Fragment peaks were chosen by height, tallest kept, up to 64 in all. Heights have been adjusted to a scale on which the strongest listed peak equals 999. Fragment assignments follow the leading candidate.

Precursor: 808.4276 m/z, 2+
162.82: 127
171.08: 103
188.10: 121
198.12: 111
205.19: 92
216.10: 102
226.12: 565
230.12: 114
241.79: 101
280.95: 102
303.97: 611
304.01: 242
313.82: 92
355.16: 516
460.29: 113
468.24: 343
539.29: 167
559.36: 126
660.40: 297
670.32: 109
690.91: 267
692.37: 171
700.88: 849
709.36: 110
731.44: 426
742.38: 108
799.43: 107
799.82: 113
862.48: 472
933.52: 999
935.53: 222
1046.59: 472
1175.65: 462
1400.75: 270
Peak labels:
- 460.29: y4
- 559.36: y5
- 660.40: y6
- 731.44: y7
- 862.48: y8
- 933.52: y9
- 1046.59: y10
- 1175.65: y11
- 1400.75: y13
- 700.88: y13^2
- 216.10: b2
- 692.37: y13-NH3^2
- 188.10: a2
- 799.43: prec-H2O^2
- 198.12: internal PQ-CO
- 226.12: internal PQ
- 355.16: internal PQE
- 468.24: internal PQEI
- 670.32: internal PQEIAM
Proposed peptide: NTPQEIAMATVTALR, near certain, 99%
Modified residues: none; Formula: C68H118N20O23S; Calculated monoisotopic mass: 1614.8399 Da; Intensity explained: 72%; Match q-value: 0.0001; Species: Danio rerio; Neutral mass: 1614.841 Da; Residues the ladder does not order: N1-T2, P3-Q4, T12-R15

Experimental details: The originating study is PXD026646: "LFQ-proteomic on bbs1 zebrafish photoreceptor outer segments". The sample derives from Danio rerio. Experimental condition: material: photoreceptor outer segments (retina); genotype: bbs1 knockout; time: adult, 5 months; extract: sucrose gradient enriched outer segments. Digested with trypsin. Acquisition: HCD on Q Exactive HF.